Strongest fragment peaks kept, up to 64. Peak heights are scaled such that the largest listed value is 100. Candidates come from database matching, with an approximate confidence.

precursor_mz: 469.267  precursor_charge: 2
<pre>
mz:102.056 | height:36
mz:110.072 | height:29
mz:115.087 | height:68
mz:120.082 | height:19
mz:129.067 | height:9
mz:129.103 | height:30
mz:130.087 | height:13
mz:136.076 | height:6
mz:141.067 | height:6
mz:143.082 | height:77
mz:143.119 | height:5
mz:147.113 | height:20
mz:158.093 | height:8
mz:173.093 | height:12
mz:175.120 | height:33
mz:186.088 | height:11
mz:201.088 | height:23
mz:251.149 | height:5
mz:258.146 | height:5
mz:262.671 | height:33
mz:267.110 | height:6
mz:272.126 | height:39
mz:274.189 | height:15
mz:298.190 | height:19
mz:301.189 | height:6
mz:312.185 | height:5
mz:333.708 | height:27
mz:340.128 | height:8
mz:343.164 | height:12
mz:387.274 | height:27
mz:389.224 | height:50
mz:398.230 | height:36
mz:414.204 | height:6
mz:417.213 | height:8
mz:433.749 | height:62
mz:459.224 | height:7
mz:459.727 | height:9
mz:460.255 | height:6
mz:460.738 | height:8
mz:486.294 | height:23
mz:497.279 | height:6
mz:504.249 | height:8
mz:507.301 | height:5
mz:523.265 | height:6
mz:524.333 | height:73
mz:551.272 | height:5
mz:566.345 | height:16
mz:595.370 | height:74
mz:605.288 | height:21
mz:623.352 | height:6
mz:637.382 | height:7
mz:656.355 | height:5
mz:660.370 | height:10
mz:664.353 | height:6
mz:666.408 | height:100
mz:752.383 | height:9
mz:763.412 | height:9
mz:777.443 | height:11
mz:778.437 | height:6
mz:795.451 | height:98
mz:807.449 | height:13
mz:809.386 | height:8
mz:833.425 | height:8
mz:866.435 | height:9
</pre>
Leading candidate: AAEAAHLVR - confident
PTMs: none
Molecular formula: C40H68N14O12
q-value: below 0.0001
Explained peaks: 175.120 -> y(1), 274.189 -> y(2), 387.274 -> y(3), 524.333 -> y(4), 262.671 -> y(4)^2, 595.370 -> y(5), 298.190 -> y(5)^2, 666.408 -> y(6), 333.708 -> y(6)^2, 795.451 -> y(7), 398.230 -> y(7)^2, 433.749 -> y(8)^2, 143.082 -> b(2), 272.126 -> b(3), 343.164 -> b(4), 414.204 -> b(5), 763.412 -> b(8), 158.093 -> y(1)-NH3, 777.443 -> y(7)-H2O, 389.224 -> y(7)-H2O^2, 115.087 -> a(2), 173.093 -> AE-CO internal, 201.088 -> AE internal, 102.056 -> imm E, 110.072 -> imm H

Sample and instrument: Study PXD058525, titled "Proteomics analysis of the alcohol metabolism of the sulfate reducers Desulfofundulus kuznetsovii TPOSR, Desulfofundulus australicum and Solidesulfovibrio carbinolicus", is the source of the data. Recorded for this sample: material: cells; genotype: wild type; treatment: electron donor: methanol; dose: 20 mM; medium: sulfate basal medium with cobalt and vitamin B12; time: mid-exponential phase. Proteins were cut into peptides with trypsin. Instrument: Orbitrap Exploris 480; fragmentation: HCD.